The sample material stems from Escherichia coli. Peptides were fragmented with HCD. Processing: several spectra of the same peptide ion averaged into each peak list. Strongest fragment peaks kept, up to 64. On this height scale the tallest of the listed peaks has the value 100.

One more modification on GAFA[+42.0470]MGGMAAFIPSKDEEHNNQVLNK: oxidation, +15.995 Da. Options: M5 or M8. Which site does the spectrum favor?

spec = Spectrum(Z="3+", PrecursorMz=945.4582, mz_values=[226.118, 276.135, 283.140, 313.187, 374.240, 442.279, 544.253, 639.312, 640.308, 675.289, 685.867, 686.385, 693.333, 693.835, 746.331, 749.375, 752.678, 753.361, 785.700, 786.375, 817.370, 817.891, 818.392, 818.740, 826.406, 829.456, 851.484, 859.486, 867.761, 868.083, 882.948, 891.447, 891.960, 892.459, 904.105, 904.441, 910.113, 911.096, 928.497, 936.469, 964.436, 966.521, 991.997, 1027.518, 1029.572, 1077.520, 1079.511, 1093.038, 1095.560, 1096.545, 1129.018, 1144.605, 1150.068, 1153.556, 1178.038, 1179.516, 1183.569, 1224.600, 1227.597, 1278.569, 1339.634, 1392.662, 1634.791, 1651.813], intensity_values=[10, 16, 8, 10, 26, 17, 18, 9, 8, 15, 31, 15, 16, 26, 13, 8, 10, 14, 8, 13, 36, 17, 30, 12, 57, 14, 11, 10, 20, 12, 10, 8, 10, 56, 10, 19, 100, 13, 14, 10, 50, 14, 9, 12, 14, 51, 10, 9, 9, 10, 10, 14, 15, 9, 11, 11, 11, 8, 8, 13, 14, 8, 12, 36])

So it is M5: GAFA[+42.0470]M[+15.9949]GGMAAFIPSKDEEHNNQVLNK. y19(2+) at 1093.038 and y21(2+) at 1150.068 can be explained by M5 but not by M8.

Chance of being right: 0.98
Annotated peaks:
374.240 → y3
829.456 → y7
966.521 → y8
1095.560 → y9
1224.600 → y10
1339.634 → y11
1651.813 → y14
826.406 → y14(2+)
882.948 → y15(2+)
991.997 → y17(2+)
1027.518 → y18(2+)
1093.038 → y19(2+)
1150.068 → y21(2+)
276.135 → b3
1183.569 → b12
1634.791 → y14-NH3
817.891 → y14-NH3(2+)
313.187 → internal-PSK
818.392 → y14-NH3(2+) iso1
1096.545 → y9 iso1